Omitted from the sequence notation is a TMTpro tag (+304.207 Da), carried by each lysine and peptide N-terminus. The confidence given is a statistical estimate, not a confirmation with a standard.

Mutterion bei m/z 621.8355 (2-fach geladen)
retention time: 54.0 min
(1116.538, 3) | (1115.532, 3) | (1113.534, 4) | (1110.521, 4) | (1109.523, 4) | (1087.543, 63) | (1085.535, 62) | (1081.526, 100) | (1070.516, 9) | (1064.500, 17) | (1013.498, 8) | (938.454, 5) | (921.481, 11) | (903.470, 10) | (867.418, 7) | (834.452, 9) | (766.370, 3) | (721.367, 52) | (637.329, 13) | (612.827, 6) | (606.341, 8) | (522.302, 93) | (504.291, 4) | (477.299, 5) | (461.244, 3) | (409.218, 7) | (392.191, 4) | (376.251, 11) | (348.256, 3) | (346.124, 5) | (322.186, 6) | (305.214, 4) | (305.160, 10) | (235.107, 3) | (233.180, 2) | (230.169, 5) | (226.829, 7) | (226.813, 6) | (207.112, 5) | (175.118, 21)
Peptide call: ATEDLSFR
Confidence: almost certain, 99%
Chemical formula: C48[13C]7H88N12[15N]2O18
Monoisotopic mass: 1241.6577 Da
Mass error: -1.0 ppm
Intensity explained: 49%
Backbone bonds with an ion: 7 of 7
Observed mass: 1241.656 Da
Order not fixed by the main ion series: none
Matched peaks:
175.118: y1
207.112: int(SF-CO)
235.107: int(SF)
305.160: y2-NH3
305.214: whole tag
322.186: y2
346.124: int(TED)
348.256: a1
376.251: b1
392.191: y3-NH3
409.218: y3
477.299: b2
504.291: y4-H2O
522.302: y4
606.341: b3
612.827: precursor-H2O++
637.329: y5
721.367: b4
766.370: y6
834.452: b5
867.418: y7
903.470: b6-H2O
921.481: b6

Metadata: The sample analysed here came from Bdellovibrio bacteriovorus HD100. Sample conditions: strain: HD100 and K-12 MG1655; material: cell pellet; genotype: wild type; medium: Ca/HEPES buffer. Proteolysis was carried out with trypsin. Instrument = Orbitrap Fusion Lumos.